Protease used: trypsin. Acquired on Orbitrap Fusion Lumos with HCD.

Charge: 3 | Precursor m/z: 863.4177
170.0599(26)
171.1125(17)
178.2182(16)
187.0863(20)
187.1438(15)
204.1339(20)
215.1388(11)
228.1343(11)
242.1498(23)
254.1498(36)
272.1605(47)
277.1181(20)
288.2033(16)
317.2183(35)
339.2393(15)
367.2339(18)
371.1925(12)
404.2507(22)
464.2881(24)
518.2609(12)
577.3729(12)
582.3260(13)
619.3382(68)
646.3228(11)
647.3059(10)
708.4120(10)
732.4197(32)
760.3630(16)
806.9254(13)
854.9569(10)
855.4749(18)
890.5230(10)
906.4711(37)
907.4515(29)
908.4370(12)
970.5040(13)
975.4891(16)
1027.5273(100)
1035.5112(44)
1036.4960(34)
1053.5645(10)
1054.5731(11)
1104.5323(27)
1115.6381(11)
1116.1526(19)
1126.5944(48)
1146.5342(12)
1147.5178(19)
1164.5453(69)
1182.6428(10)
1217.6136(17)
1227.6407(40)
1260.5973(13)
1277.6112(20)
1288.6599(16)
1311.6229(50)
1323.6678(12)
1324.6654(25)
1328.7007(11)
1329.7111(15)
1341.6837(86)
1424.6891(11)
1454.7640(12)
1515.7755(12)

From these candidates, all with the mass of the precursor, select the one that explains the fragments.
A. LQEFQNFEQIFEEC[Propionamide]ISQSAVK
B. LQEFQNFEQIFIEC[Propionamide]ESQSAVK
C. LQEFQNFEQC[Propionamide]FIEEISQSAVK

Option A, LQEFQNFEQIFEEC[Propionamide]ISQSAVK.

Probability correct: 90%
Labelled peaks:
b2 242.1498
y3 317.2183
b3 371.1925
y4 404.2507
b4 518.2609
y6 619.3382
b5 646.3228
y11-H2O^2+ 647.3059
y7 732.4197
b6 760.3630
y8 906.4711
y9 1035.5112
b10-NH3 1260.5973
b10 1277.6112
y11 1311.6229
b11 1424.6891